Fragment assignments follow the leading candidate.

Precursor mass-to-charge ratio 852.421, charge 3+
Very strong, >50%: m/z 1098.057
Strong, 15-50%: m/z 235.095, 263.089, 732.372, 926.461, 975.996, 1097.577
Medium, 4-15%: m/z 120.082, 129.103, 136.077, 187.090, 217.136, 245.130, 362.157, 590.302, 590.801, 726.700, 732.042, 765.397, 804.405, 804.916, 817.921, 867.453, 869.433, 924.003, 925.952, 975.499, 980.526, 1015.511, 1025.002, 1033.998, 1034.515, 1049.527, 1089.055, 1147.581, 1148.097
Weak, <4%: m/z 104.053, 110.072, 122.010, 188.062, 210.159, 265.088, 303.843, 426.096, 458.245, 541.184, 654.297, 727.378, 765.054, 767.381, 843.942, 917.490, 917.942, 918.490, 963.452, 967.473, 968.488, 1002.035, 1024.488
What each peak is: {"590.302": "y9^2", "804.405": "y13^2", "925.952": "y15^2", "975.499": "y16^2", "732.042": "y18^3", "263.089": "b2", "362.157": "b3", "129.103": "y1-H2O", "1015.511": "y8-NH3", "1089.055": "y18-NH3^2", "235.095": "a2", "458.245": "int. PFVN", "104.053": "imm M", "120.082": "imm F", "590.801": "y9^2 13C", "926.461": "y15^2 13C"}
Likeliest peptide: MMVPFVNETLVDFRQESNRDK
Chance of being right: 0.90
Modified residues: none; Formula: C110H175N31O35S2; Monoisotopic mass: 2554.2308 Da; Share of listed intensity explained: 29%; Bonds covered: 6 of 20; From protein: L-glutamate gamma-semialdehyde dehydrogenase (DEACI_1914, A0A8S0X513); Residues: 1-21; Organism: Acididesulfobacillus acetoxydans

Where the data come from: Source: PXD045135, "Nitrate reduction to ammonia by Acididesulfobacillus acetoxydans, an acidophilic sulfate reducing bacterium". The sample originates from Acididesulfobacillus acetoxydans. Conditions of this sample: strain: DSM 29876; material: cells; medium: anoxic basal medium with glycerol and yeast extract; time: mid-exponential phase; treatment: nitrate as electron acceptor (20 mM nitrate). Digest: trypsin. The instrument was Orbitrap Exploris 480, and the fragmentation method was HCD.